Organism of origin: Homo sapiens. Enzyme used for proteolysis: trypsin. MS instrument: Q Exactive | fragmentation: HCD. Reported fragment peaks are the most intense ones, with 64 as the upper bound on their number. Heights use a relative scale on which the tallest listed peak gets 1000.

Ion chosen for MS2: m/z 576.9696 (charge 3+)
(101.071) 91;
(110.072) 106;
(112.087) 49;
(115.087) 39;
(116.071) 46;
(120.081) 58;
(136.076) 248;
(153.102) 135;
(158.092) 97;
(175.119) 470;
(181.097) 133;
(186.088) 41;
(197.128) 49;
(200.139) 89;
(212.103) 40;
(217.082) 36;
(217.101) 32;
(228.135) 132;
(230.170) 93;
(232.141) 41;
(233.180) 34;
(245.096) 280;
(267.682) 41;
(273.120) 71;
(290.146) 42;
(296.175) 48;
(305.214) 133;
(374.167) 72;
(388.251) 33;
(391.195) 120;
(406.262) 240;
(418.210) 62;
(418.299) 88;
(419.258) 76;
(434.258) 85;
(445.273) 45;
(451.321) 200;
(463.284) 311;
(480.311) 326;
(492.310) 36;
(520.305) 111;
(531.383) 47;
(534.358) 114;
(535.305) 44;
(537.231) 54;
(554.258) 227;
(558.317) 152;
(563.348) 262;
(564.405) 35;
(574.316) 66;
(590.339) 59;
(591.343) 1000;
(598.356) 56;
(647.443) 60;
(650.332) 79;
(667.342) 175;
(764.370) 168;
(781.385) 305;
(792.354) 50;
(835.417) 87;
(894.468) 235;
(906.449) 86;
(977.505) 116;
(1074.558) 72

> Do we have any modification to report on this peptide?
Yes: a TMTpro tag on the N-terminus and oxidation on M5.

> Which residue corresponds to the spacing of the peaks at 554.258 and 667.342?
The gap amounts to 113.084; the matching residue is leucine or isoleucine (L/I) at residue mass 113.084.

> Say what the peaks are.
175.119 y1
290.146 y2
391.195 y3
554.258 y4
667.342 y5
781.385 y6
894.468 y7
406.262 b1
463.284 b2
591.343 b3
158.092 y1-NH3
273.120 y2-NH3
374.167 y3-NH3
537.231 y4-NH3
977.505 y8-CH4SO
1074.558 y9-CH4SO
445.273 b2-H2O
574.316 b3-NH3
563.348 a3
186.088 int GQ
200.139 int IN-CO
217.082 int TD
217.101 int PM(+15.99)-CO
228.135 int IN
245.096 int PM(+15.99)
101.071 immonium Q
112.087 immonium R-NH3
136.076 immonium Y
305.214 intact tag

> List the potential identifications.
(+304.21)-TGQPM(+15.99)INLYTDR - confident, 99%
Probable co-eluting peptide: (+304.21)-ETDNAAIIM(+15.99)K(+304.21) (3+, m/z 577.33): y1 451.321, b2 535.305, y2 598.356, b3 650.332, b4 764.370, b5 835.417, b6 906.449